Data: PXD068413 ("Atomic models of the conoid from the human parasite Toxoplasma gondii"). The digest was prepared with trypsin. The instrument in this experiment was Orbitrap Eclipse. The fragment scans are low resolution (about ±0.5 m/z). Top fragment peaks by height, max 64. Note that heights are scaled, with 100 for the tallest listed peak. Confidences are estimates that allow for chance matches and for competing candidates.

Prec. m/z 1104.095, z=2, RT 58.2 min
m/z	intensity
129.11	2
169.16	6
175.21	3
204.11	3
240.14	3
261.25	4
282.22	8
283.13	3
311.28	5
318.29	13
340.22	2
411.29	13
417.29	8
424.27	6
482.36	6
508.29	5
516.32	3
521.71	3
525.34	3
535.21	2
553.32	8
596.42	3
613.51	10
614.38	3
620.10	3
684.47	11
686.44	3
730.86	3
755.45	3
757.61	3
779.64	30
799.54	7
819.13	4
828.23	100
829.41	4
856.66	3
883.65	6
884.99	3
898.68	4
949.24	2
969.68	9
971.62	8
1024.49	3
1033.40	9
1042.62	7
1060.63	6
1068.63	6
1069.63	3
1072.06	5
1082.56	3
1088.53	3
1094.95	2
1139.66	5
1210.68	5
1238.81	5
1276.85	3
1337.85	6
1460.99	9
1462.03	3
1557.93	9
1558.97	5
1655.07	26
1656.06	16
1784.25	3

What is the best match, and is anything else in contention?
AAPALEPPPSHAVAVDAPVVGGGK
Conf.: 0.99
Also possible: nothing close

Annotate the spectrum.
- 204.11: y2
- 261.25: y3
- 318.29: y4
- 417.29: y5
- 516.32: y6
- 613.51: y7
- 684.47: y8
- 799.54: y9
- 898.68: y10
- 969.68: y11
- 1276.85: y14
- 1460.99: y16
- 1557.93: y17
- 779.64: y17++
- 1655.07: y18
- 828.23: y18++
- 949.24: y20++
- 1033.40: y22++
- 240.14: b3
- 311.28: b4
- 424.27: b5
- 553.32: b6
- 1238.81: b13
- 129.11: y1-H2O
- 596.42: y7-NH3
- 525.34: a6
- 1210.68: a13
- 614.38: y7 iso1
- 1462.03: y16 iso1
- 1558.97: y17 iso1
- 1656.06: y18 iso1

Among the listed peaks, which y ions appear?
y2, y3, y4, y5, y6, y7, y8, y9, y10, y11, y14, y16, y17, y18, y20 and y22.

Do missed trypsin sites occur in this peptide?
The peptide contains none.